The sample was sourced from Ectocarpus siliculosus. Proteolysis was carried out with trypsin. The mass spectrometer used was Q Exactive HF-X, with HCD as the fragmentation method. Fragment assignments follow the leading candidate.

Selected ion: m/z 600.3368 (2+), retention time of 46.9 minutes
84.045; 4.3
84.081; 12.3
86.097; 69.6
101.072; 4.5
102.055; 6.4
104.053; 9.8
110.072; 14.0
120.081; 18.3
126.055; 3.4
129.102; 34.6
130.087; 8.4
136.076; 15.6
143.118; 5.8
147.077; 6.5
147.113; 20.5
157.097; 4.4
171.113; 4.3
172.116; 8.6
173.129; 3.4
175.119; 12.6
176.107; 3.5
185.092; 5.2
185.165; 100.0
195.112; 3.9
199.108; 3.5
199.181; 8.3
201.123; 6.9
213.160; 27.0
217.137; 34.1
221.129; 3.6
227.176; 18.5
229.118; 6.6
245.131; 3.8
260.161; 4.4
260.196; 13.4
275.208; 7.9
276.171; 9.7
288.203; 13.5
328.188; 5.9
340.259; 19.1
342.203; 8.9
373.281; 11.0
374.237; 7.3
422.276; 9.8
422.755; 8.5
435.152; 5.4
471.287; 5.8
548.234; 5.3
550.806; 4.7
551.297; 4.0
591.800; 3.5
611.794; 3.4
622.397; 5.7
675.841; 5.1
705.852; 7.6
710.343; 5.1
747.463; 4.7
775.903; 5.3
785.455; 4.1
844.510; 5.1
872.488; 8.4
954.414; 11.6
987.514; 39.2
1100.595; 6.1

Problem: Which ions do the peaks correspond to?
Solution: y1+ 147.113, y2+ 275.208, y3+ 422.276, y5+ 622.397, y6+ 785.455, y7+ 872.488, y8+ 987.514, y9+ 1100.595, y9++ 550.806, b2+ 213.160, b3+ 328.188, y1-H2O+ 129.102, y1-NH3+ 130.087, a2+ 185.165, internal-SI-CO 173.129, internal-SI 201.123, internal-ID 229.118, internal-FK 276.171, immonium K-NH3 84.081, immonium L/I 86.097, immonium F 120.081, immonium Y 136.076

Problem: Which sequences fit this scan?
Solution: VIDSYSIFKK
Match confidence: confident, 99%
Next best: none found